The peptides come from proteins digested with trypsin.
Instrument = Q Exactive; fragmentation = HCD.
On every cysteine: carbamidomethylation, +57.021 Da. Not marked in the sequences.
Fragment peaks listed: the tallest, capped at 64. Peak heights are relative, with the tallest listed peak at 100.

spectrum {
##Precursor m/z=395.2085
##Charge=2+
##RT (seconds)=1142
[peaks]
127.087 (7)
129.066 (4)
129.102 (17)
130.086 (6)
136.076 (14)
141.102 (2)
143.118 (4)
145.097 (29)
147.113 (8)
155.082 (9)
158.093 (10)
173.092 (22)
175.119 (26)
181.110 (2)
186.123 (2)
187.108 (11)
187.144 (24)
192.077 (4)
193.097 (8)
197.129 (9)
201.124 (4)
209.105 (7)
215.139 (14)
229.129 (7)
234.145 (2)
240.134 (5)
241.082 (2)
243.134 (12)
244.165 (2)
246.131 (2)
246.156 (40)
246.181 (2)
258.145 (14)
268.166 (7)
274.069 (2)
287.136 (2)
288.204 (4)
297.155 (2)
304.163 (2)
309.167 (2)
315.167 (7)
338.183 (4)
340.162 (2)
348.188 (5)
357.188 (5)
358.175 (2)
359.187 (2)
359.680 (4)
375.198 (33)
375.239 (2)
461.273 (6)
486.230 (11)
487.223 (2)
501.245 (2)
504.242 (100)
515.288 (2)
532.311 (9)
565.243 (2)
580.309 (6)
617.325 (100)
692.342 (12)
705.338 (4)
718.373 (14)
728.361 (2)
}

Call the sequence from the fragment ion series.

A precursor at m/z 395.2085 with charge 2+ means a neutral mass of 788.402 Da.

Starting from water plus a proton (19.018), the y series reads from the C-terminus:
y1 175.119: +156.101 = R
y2 246.156: +71.037 = A
y3 375.198: +129.042 = E
y4 504.242: +129.044 = E
y5 617.325: +113.083 = L/I
y6 718.373: +101.048 = T
Subtracting the last y ion from MH+: 71.04 = A

This spectrum was matched to ATLEEAR, which has a computed mass of 788.403 Da. Note that the steps do not separate L from I.

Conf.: 99%
Peak identities: y1+ 175.119, y2+ 246.156, y3+ 375.198, y4+ 504.242, y5+ 617.325, y5++ 309.167, y6+ 718.373, b2+ 173.092, y1-NH3+ 158.093, y2-NH3+ 229.129, y3-H2O+ 357.188, y3-NH3+ 358.175, y4-H2O+ 486.230, b2-H2O+ 155.082, b3-H2O+ 268.166, a2+ 145.097, int TL-CO 187.144, int TL-H2O 197.129, int TL 215.139, int LE 243.134